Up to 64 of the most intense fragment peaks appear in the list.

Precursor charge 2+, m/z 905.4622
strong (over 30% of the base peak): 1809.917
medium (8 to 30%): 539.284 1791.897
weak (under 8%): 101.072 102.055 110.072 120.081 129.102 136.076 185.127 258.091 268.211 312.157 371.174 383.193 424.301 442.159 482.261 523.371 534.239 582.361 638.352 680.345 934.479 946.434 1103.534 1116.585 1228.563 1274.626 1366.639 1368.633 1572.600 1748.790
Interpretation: R(+10.01)GPC(+57.02)IIYNEDNGIIR(+10.01)
How sure: possible, 60%
Neutral mass: 1808.910 Da
Peak assignments: 1809.92 -> precursor | 582.36 -> y(5) | 1228.56 -> b(10) | 185.13 -> y(1) | 136.08 -> imm Y | 102.06 -> imm E | 1103.53 -> y(9)

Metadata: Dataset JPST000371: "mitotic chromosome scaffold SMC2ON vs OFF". The sample material stems from Gallus gallus. Sample details: material: mitotic chromosome scaffold; silac mix: SMC2 on versus SMC2 off. Protease for the digest: trypsin. Instrument for these spectra: LTQ Orbitrap Velos.